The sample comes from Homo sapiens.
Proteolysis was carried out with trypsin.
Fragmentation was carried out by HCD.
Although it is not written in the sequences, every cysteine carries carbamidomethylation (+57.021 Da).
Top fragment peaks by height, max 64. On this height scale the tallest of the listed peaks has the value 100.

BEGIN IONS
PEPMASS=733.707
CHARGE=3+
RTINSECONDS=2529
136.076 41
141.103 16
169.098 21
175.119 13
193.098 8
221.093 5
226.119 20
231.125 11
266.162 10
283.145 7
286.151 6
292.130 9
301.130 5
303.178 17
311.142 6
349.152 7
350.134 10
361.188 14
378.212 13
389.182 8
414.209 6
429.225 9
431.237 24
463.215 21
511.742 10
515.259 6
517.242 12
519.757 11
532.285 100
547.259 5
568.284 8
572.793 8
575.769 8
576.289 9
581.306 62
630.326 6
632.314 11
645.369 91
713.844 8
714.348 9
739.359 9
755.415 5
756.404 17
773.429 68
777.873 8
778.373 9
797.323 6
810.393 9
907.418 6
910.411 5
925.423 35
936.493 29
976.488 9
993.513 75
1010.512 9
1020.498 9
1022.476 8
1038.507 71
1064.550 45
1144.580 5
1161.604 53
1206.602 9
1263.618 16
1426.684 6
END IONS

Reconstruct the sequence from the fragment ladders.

Precursor m/z 733.707 at 3+ works out to 2198.099 Da neutral mass.

y ladder as read from the C-terminus, with water plus a proton (19.018) as the base:
y1 175.119: +156.101 = R
y2 303.178: +128.059 = Q
y3 431.237: +128.059 = Q
y4 532.285: +101.048 = T
y5 645.369: +113.084 = L/I
y6 773.429: +128.060 = Q
y7 936.493: +163.064 = Y
y8 993.513: +57.020 = G
y9 1064.550: +71.037 = A
y10 1161.604: +97.054 = P
Step from the final y ion to the whole peptide (MH+): 1037.50 = an open gap

b fragments, read from the N-terminus, starting with one proton (1.007):
b2 266.162: +265.155 = maybe H + K; order not shown
b3 429.225: +163.063 = Y
b4 576.289: +147.064 = F
b5 739.359: +163.070 = Y
b6 810.393: +71.034 = A
b7 925.423: +115.030 = D
b8 1038.507: +113.084 = L/I
b10 1206.602: +168.095 = maybe A + P; order not shown
b11 1263.618: +57.016 = G
b12 1426.684: +163.066 = Y

Partial sequence: [gap 265.155]YFYADLPAGYQLTQQR. Each L may be isoleucine.

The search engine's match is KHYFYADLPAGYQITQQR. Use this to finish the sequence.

KH accounts for the 265.155 gap (calc. 265.154).
Peptide mass: 2198.091 Da (calculated).

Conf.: firm
Matched peaks:
136.076  Imm-Y
141.103  int PA-CO
169.098  int PA
175.119  y1
193.098  int GY-CO
221.093  int GY
226.119  int PAG
266.162  b2
283.145  int YF-CO
286.151  y2-NH3
292.130  int YQ
301.130  int HY
303.178  y2
311.142  int YF
349.152  int GYQ
350.134  int YAD
378.212  y6-H2O++
389.182  int PAGY
414.209  y3-NH3
429.225  b3
431.237  y3
463.215  b7++
515.259  y4-NH3
517.242  int PAGYQ
519.757  b8++
532.285  y4
568.284  b9++
572.793  y10-NH3++
576.289  b4
581.306  y10++
630.326  int PAGYQI
632.314  b11++
645.369  y5
713.844  b12++
714.348  b12++ 13C
739.359  b5
755.415  y6-H2O
756.404  y6-NH3
773.429  y6
777.873  b13++
778.373  b13++ 13C
810.393  b6
907.418  b7-H2O
925.423  b7
936.493  y7
976.488  y8-NH3
993.513  y8
1010.512  a8
1020.498  b8-H2O
1038.507  b8
1064.550  y9
1144.580  y10-NH3
1161.604  y10
1206.602  b10
1263.618  b11
1426.684  b12